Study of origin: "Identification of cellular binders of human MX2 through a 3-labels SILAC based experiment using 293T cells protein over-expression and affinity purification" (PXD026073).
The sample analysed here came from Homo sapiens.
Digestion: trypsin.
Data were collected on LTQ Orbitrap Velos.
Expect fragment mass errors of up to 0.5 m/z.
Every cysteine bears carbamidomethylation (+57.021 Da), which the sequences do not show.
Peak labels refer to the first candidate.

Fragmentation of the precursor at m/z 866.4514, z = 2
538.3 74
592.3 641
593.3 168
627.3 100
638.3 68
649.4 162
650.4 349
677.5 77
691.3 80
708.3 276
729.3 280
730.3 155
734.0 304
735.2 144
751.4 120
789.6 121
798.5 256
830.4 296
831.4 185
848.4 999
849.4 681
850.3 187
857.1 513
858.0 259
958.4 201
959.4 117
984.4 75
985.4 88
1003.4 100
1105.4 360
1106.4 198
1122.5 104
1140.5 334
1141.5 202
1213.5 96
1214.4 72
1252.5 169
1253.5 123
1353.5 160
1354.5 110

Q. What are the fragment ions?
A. 592.3 -> y4, 593.3 -> y4 iso1, 627.3 -> b5, 677.5 -> y10^2+, 729.3 -> y5, 730.3 -> y5 iso1, 734.0 -> y11^2+, 798.5 -> y12^2+, 830.4 -> y6, 831.4 -> y6 iso1, 857.1 -> parent-H2O^2+, 958.4 -> y7, 959.4 -> y7 iso1, 985.4 -> b8-H2O, 1003.4 -> b8, 1105.4 -> y8, 1106.4 -> y8 iso1, 1122.5 -> b9-H2O, 1140.5 -> b9, 1141.5 -> b9 iso1, 1252.5 -> y9, 1253.5 -> y9 iso1, 1353.5 -> y10, 1354.5 -> y10 iso1

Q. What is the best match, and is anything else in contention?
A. K(+8)EITFFQTHPYFR(+10) (99%)

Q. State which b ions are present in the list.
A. b5, b8 and b9.

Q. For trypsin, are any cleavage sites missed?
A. No.